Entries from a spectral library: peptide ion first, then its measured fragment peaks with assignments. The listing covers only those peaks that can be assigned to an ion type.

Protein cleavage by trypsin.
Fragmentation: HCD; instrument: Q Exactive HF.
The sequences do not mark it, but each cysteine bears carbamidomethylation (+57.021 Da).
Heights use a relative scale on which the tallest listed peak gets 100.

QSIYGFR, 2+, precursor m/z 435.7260
742.3895|13 y6
655.3559|36 y5
542.2724|100 y4
525.2490|4 y4-NH3
426.7219|72 prec-H2O++
379.2088|78 y3
362.1828|5 y3-NH3
322.1867|15 y2
311.1723|5 b3-H2O
199.0707|4 b2-NH3
198.0875|25 b2-H2O
188.1042|3 a2
175.1191|32 y1
158.0922|5 y1-NH3
136.0758|92 imm(Y)
120.0812|19 imm(F)
101.0711|4 a1
Est. probability: 99%

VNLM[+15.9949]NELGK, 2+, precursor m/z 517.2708
934.4645|51 y8
830.4045|12 b7
820.4230|84 y7
707.3411|64 y6
643.3412|19 y6-CH4SO
560.3007|72 y5
410.7141|12 y7++
327.2024|12 b3
317.2171|17 y3
214.1184|88 b2
204.1344|48 y2
197.0917|34 b2-NH3
186.1232|33 a2
147.1123|91 y1
130.0865|65 y1-NH3
129.1020|100 y1-H2O
Est. probability: 99%

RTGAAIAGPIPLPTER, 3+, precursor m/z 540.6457
979.5555|4 y9
922.5335|6 y8
908.5278|12 b10
880.5384|9 a10
712.3986|100 y6
698.3939|76 b8
670.4000|2 a8
641.3741|14 b7
615.3450|4 y5
613.3760|5 a7
570.3364|18 b6
542.3383|4 a6
502.2609|32 y4
485.2368|5 y4-NH3
457.2526|10 b5
398.2251|3 b9++
356.7022|9 y6++
349.7009|11 b8++
321.1895|12 b7++
285.6716|1 b6++
251.6340|2 y4++
226.1191|1 int. AGP
211.1440|10 int. PI
183.1493|36 int. PI-CO
175.1192|5 y1
155.0815|9 int. GP
127.0871|2 int. GP-CO
Est. probability: 99%

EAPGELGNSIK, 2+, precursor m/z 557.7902
914.4936|23 y9
817.4403|35 y8
799.4352|1 y8-H2O
760.4207|11 y7
631.3755|19 y6
518.2930|19 y5
457.7506|100 y9++
448.7470|5 y9-H2O++
397.2082|7 int. PGEL
347.2289|5 y3
337.1506|1 b4-H2O
284.1236|28 int. PGE
260.1982|2 y2
201.0873|7 b2
183.0768|10 b2-H2O
173.0921|18 a2
155.0815|21 int. PG
147.1128|13 y1
130.0866|7 y1-NH3
129.1025|7 y1-H2O
102.0550|4 a1
Est. probability: 99%

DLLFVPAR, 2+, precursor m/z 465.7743
702.4269|29 y6
589.3461|81 y5
442.2787|28 y4
343.2097|43 y3
229.1188|62 b2
201.1238|100 a2
175.1184|44 y1
120.0809|16 imm(F)
Est. probability: 99%

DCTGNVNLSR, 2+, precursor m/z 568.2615
860.4575|100 y8
843.4376|7 y8-NH3
759.4131|73 y7
702.3882|22 y6
588.3488|28 y5
531.1470|5 b5-NH3
489.2766|51 y4
421.7288|27 y8-H2O++
375.2341|6 y3
276.0651|45 b2
262.1501|23 y2
248.0689|15 a2
175.1188|17 y1
159.0760|8 int. TG
Est. probability: 99%